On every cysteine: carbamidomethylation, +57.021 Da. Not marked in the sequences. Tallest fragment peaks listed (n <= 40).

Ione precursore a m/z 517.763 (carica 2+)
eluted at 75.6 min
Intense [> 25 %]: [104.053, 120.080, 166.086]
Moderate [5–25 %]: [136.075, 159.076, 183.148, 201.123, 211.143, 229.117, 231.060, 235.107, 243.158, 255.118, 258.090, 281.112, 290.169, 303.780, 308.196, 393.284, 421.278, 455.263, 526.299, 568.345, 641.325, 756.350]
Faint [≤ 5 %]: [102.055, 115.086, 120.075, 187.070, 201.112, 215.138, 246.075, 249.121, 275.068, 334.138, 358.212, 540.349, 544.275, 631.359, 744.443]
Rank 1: LPPIFADDF 0.99
Molecular formula: C51H71N9O14; Intensity explained: 67%; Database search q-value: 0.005; Source protein: Uncharacterized protein LOC116297541 (LOC116297541, A0A6P8I287); Cleavage: one end was not made by the enzyme; Order taken from the database: L1-P2, A6-D7
Explained peaks: y1 at 166.09, y2 at 281.11, b2 at 211.14, b3 at 308.20, b4 at 421.28, b5 at 568.35, a2 at 183.15, a4 at 393.28, a5 at 540.35, AD-28 internal at 159.08, AD internal at 187.07, DD internal at 231.06, FAD internal at 334.14, PIF internal at 358.21, PPIF internal at 455.26, PPIFA internal at 526.30, PIFAD internal at 544.28, PPIFAD internal at 641.33, immonium F at 120.08

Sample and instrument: The biological material was derived from Actinia fragacea. Conditions of this sample: extract: SDT buffer protein extract, trypsin digest. Digested with trypsin. For these measurements the instrument was Q Exactive HF and fragmentation was done by HCD.